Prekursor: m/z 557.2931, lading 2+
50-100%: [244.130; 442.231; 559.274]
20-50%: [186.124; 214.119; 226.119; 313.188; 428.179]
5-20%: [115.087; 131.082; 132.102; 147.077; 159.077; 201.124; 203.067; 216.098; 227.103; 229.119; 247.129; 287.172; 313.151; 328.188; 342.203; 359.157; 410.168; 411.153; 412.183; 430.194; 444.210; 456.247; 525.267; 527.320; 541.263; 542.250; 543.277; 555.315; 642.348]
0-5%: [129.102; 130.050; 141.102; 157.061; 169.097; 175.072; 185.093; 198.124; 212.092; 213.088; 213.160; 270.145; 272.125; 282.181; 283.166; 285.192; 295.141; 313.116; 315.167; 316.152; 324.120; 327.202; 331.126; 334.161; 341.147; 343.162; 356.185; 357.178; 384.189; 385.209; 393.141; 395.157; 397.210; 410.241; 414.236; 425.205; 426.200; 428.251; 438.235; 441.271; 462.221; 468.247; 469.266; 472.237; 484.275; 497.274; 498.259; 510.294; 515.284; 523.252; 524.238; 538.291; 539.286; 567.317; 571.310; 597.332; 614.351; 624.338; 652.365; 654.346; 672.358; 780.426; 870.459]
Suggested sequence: SAGVDLVLDPQ
Conf.: confident
Modifications: none; Monoisotopic mass: 1112.5714 Da; Mass error: +0.3 ppm; Protein match: Bacterial extracellular solute-binding protein (FEAC_02050, A0A0D8FX36); Species: Ferrimicrobium acidiphilum; Neutral mass: 1112.572 Da; Specificity: one end was not made by the enzyme; Order taken from the database: S1-A2
Peak identities: y1 +Q 147.077, y2 +P 244.130, y3 +D 359.157, y4 +L 472.237, y5 +V 571.310, b2 +SA 159.077, b3 +G 216.098, b4 +V 315.167, b5 +D 430.194, b6 +L 543.277, b7 +V 642.348, b9 +LD 870.459, y1-NH3 130.050, y2-H2O 226.119, y2-NH3 227.103, y3-H2O 341.147, b5-H2O 412.183, b6-H2O 525.267, b7-H2O 624.338, a2 131.082, a4 287.172, a6 515.284, a7 614.351, internal GVD 272.125, internal VDL 328.188, internal AGVD 343.162, internal GVDL 385.209, internal DLVL 441.271

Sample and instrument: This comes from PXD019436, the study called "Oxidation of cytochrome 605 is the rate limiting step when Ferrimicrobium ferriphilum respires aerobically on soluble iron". Species sampled: Ferrimicrobium acidiphilum DSM 19497. The study asks which respiratory proteins let the acidophilic actinobacterium Ferrimicrobium acidiphilum oxidise extracellular ferrous iron, combining in situ absorbance kinetics on intact cells with genomic and proteomic analysis. For the proteome, a single cell pellet was digested and fractionated offline into 12 fractions, each analysed by LC-MS/MS. The sample: strain: DSM 19497; material: cells. Cleaved with trypsin. The instrument was Orbitrap Fusion, and the fragmentation method was HCD.